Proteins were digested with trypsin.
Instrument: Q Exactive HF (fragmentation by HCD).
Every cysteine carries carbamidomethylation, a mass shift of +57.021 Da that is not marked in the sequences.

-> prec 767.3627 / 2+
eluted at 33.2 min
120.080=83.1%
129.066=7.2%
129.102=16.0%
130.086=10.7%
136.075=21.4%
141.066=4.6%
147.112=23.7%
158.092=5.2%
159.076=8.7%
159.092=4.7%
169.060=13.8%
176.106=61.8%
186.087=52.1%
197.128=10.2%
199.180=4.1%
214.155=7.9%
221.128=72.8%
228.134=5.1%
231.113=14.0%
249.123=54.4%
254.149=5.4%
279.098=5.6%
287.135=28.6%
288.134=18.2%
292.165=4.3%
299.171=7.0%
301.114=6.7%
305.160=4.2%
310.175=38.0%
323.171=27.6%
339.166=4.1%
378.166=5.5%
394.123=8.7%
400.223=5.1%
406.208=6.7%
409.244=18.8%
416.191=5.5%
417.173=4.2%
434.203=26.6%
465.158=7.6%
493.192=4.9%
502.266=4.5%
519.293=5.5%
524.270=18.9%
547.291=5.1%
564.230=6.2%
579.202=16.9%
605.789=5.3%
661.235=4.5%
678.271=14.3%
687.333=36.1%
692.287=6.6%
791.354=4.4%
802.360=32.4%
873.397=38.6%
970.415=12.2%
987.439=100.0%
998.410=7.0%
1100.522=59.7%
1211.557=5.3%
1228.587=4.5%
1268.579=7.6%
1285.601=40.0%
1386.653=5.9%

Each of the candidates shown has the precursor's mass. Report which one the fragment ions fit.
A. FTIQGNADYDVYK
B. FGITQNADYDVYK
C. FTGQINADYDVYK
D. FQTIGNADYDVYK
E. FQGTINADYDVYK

C, FTGQINADYDVYK. In terms of matched b and y ions, the counts are 12 for A, 10 for B, 15 for C, 10 for D and 12 for E.

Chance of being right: 99%
Fragment matches: [(987.439, "y8"), (120.080, "F immonium"), (221.128, "a2"), (1100.522, "y9"), (249.123, "b2"), (186.087, "int GQ"), (1285.601, "y11"), (873.397, "y7"), (310.175, "y2"), (687.333, "y5"), (802.360, "y6"), (287.135, "int TGQ"), (434.203, "b4"), (147.112, "y1"), (136.075, "Y immonium"), (524.270, "y4"), (409.244, "y3"), (288.134, "b3-H2O"), (129.102, "y1-H2O"), (231.113, "b2-H2O"), (970.415, "y8-NH3"), (130.086, "y1-NH3"), (159.076, "int TG"), (394.123, "int DYD"), (1268.579, "y11-NH3"), (465.158, "int ADYD"), (299.171, "int GQI"), (406.208, "a4"), (301.114, "int NAD"), (1386.653, "y12"), (279.098, "int DY"), (416.191, "b4-H2O"), (378.166, "int YDV"), (519.293, "a5"), (1211.557, "y10-NH3"), (605.789, "y10-H2O^2"), (158.092, "int GQ-CO"), (228.134, "int IN"), (547.291, "b5"), (493.192, "int DYDV"), (141.066, "int TG-H2O"), (1228.587, "y10"), (292.165, "y2-H2O"), (417.173, "b4-NH3")]